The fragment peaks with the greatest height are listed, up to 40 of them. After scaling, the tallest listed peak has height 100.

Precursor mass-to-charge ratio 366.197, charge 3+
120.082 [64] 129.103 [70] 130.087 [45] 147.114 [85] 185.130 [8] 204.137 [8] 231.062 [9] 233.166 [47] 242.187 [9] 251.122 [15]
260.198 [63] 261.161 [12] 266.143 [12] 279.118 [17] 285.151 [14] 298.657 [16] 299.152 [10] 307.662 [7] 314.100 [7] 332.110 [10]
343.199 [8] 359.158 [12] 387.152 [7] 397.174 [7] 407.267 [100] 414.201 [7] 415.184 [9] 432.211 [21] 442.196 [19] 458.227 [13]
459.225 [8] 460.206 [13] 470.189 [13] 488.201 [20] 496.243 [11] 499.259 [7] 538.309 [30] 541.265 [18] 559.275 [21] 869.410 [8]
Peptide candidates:
#1 VKDDTMFLK	99%
PTMs: none; Share of listed intensity explained: 79%; Bonds covered: 8 of 8; Species: Homo sapiens
Identified fragments: 147.11 y1, 260.20 y2, 407.27 y3, 204.14 y3++, 538.31 y4, 869.41 y7, 499.26 y8++, 343.20 b3, 458.23 b4, 559.28 b5, 129.10 y1-H2O, 130.09 y1-NH3, 242.19 y2-H2O, 541.27 b5-H2O, 231.06 internal DD, 233.17 internal FL-CO, 251.12 internal MF-CO, 261.16 internal FL, 279.12 internal MF, 314.10 internal DDT-H2O, 332.11 internal DDT, 359.16 internal KDD, 460.21 internal KDDT, 120.08 immonium F

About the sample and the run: Organism of origin: Homo sapiens. MS2 fragmentation method: HCD.